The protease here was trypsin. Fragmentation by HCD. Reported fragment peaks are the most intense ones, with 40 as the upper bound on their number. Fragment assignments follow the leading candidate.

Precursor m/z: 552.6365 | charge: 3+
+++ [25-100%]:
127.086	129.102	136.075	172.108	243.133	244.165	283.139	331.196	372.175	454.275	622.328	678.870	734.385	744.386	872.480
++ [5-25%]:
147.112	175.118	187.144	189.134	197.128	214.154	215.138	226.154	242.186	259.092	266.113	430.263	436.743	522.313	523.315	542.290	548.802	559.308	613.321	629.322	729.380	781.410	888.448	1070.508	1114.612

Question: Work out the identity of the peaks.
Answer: [(129.102, "y1-H2O"), (744.386, "y7"), (244.165, "y2"), (283.139, "b2-NH3"), (678.870, "y12++"), (172.108, "b1"), (872.480, "y8"), (622.328, "y11++"), (734.385, "y13-NH3++"), (331.196, "y3"), (372.175, "internal IEE"), (243.133, "internal IE"), (147.112, "y1"), (215.138, "internal IE-CO"), (436.743, "y8++"), (259.092, "internal EE"), (613.321, "y11-H2O++"), (548.802, "y10-H2O++"), (542.290, "b4"), (226.154, "y2-H2O"), (242.186, "internal LK"), (430.263, "y4"), (1114.612, "y10"), (559.308, "y5")]

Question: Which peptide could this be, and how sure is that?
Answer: [Carbamyl]-KQIEELKGQEVSPK
Chance of being right: 0.99

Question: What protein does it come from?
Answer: Ubiquitin carboxyl-terminal hydrolase isozyme L1 (UCHL1, P09936), residues 65 to 78.

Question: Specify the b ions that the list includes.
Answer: b1 and b4.

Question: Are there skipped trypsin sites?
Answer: Missed after K1 and K7; count 2.